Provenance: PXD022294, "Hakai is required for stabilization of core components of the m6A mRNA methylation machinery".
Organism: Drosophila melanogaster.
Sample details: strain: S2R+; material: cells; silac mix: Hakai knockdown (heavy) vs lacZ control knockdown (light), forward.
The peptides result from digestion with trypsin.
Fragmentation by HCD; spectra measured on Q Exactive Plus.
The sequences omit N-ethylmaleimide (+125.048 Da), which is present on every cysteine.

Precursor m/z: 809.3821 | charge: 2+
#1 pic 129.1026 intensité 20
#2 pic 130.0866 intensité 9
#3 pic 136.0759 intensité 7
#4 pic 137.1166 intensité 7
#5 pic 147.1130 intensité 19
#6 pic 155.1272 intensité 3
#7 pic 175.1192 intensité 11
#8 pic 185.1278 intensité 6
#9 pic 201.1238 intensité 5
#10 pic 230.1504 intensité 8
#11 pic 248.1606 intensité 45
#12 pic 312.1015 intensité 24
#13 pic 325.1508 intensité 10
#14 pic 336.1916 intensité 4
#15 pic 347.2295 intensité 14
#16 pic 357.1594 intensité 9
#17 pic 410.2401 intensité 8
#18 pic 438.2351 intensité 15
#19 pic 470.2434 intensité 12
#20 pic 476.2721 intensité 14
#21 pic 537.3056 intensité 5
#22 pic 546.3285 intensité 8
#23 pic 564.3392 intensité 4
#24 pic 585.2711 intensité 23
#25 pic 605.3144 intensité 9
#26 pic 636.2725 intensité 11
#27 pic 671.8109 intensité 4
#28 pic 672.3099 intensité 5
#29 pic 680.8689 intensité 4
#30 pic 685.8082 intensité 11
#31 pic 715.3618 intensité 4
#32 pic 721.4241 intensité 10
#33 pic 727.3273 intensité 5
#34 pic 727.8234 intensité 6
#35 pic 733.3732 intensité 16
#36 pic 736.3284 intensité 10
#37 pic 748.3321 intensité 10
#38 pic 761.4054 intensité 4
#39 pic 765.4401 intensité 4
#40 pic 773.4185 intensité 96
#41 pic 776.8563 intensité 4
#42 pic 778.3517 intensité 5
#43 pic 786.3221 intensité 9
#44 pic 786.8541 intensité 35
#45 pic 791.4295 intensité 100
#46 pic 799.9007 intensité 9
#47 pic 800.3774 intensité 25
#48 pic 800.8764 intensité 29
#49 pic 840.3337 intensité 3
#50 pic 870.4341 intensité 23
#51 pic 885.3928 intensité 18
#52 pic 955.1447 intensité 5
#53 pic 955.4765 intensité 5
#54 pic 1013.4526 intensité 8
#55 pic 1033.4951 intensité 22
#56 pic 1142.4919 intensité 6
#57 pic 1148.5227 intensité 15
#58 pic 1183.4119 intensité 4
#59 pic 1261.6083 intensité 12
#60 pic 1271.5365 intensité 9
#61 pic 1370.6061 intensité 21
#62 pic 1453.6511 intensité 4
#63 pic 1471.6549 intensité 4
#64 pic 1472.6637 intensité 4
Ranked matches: {"CKLDYHQEEVTK": "99%"}
Modified residues: only the fixed ones
Precursor mass error: -0.5 ppm
Share of listed intensity explained: 53%
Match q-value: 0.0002
Protein match: SD01637p (Paip1, Q7K581)
Species: Drosophila melanogaster
Order not shown by the fragments: C1-K2
Annotated peaks:
mz,ion
248.1606,y2
800.8764,precursor-NH3 2+
800.3774,precursor-H2O 2+
870.4341,y7
585.2711,b4
1033.4951,y8
1370.6061,b10
129.1026,y1-H2O
147.1130,y1
885.3928,b6
733.3732,y6
1148.5227,y9
347.2295,y3
476.2721,y4
1261.6083,y10
470.2434,b3
636.2725,b9 2+
685.8082,b10 2+
736.3284,b11 2+
748.3321,b5
1271.5365,b9
130.0866,y1-NH3
357.1594,b2
605.3144,y5
1013.4526,b7
230.1504,y2-H2O
136.0759,imm(Y)
727.8234,b11-NH3 2+
1142.4919,b8
727.3273,b11-H2O 2+
201.1238,internal VT
1472.6637,b11 13C
1453.6511,b11-H2O
1471.6549,b11
715.3618,y6-H2O